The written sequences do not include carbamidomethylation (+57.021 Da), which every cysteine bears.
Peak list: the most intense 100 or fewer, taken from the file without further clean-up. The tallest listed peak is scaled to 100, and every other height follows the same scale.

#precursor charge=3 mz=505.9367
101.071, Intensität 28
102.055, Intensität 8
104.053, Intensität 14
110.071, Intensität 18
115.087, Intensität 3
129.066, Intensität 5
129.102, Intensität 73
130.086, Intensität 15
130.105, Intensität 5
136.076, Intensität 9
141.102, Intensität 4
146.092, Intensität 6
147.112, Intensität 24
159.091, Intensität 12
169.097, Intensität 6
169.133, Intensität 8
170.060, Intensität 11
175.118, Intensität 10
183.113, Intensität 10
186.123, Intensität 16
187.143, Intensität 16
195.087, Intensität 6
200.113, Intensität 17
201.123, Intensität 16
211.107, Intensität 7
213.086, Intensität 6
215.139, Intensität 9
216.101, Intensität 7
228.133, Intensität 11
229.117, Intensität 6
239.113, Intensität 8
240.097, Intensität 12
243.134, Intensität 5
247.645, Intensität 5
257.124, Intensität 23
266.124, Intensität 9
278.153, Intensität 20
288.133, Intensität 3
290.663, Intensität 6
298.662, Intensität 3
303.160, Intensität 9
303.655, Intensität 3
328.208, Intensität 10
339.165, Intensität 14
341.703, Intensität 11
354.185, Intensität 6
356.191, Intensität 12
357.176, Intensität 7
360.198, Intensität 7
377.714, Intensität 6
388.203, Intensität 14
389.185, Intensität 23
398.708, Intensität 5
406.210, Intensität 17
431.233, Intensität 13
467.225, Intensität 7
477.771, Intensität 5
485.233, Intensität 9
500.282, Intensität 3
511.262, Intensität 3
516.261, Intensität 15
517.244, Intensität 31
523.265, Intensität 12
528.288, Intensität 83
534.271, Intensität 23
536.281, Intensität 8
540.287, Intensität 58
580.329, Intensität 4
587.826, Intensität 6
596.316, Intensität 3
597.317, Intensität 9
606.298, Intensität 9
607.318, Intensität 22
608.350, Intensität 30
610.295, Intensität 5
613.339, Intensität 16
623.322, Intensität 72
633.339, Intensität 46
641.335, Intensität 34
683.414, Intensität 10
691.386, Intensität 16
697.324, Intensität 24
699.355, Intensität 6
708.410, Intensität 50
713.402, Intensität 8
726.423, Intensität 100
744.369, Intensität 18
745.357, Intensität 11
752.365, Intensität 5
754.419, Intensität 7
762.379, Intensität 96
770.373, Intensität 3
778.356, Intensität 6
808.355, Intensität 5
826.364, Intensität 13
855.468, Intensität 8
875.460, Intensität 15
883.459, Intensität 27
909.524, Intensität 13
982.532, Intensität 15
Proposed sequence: [+43.0058]-RKPDTIEVQQMK - 60%; RK[+43.0058]PDTIEVQQMK - 30%
Precursor neutral mass: 1514.788 Da
Assignments (best match): 101.071 [imm(Q)], 102.055 [imm(E)], 104.053 [imm(M)], 129.102 [y1-H2O], 130.086 [y1-NH3], 130.105 [y1-H2O iso1], 147.112 [y1], 200.113 [b1], 278.153 [y2], 328.208 [b2], 339.165 [int. EVQ-H2O], 356.191 [int. VQQ], 357.176 [int. EVQ], 377.714 [b6²⁺], 388.203 [y3-H2O], 389.185 [y3-NH3], 406.210 [y3], 485.233 [int. EVQQ], 516.261 [y4-H2O], 517.244 [y4-NH3], 523.265 [b4-NH3], 534.271 [y4], 540.287 [b4], 613.339 [a5], 623.322 [b5-H2O], 633.339 [y5], 641.335 [b5], 726.423 [a6], 744.369 [y6-H2O], 745.357 [y6-NH3], 754.419 [b6], 762.379 [y6], 855.468 [a7], 875.460 [y7], 883.459 [b7], 982.532 [b8]

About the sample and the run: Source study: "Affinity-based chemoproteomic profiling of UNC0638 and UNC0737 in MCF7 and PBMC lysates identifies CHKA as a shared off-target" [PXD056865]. Organism(s): Homo sapiens. The protease used was trypsin. The instrument in this experiment was Q Exactive. Multiply charged fragments may be listed at their singly charged m/z, since the data were charge-deconvoluted.